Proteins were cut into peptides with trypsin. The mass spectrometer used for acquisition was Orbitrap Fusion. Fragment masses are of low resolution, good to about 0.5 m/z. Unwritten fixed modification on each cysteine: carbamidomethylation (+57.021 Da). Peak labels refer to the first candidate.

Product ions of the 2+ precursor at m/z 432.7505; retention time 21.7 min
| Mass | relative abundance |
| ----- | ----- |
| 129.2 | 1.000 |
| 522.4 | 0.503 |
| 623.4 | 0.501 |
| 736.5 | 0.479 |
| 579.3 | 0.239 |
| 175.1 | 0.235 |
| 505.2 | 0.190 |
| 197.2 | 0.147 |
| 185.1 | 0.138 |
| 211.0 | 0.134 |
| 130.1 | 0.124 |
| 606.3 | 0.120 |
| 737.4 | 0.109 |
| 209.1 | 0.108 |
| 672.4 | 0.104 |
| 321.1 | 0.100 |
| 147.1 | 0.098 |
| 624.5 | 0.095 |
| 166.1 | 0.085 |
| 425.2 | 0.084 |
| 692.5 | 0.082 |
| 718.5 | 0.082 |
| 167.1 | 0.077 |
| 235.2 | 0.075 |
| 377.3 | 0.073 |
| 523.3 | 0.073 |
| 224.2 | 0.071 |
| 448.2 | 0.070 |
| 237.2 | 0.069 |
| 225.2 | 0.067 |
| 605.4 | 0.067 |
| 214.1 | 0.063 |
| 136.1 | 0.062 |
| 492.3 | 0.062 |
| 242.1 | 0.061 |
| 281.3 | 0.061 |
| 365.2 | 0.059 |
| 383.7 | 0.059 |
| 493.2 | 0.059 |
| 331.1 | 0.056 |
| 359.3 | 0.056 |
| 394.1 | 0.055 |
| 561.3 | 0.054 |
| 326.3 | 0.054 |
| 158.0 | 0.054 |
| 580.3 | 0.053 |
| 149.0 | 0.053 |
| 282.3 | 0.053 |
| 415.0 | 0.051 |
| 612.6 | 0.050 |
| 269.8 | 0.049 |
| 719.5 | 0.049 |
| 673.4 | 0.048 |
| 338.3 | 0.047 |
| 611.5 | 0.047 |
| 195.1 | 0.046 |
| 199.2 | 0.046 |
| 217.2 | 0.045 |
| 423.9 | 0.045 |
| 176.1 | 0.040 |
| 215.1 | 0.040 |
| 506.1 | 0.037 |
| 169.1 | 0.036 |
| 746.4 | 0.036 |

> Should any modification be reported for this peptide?
Modifications to report: none.

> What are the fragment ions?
[(522.4, "y4"), (623.4, "y5"), (736.5, "y6"), (175.1, "y1"), (505.2, "y4-NH3"), (606.3, "y5-NH3"), (737.4, "y6 13C"), (672.4, "b6-H2O"), (624.5, "y5 13C"), (425.2, "y3"), (718.5, "y6-H2O"), (523.3, "y4 13C"), (224.2, "b2-H2O"), (605.4, "y5-H2O"), (136.1, "immonium Y"), (242.1, "b2"), (326.3, "b3-NH3"), (338.3, "y2"), (506.1, "y4-NH3 13C")]

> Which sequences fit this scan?
1. KLTPSYR: confident

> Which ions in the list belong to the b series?
b2.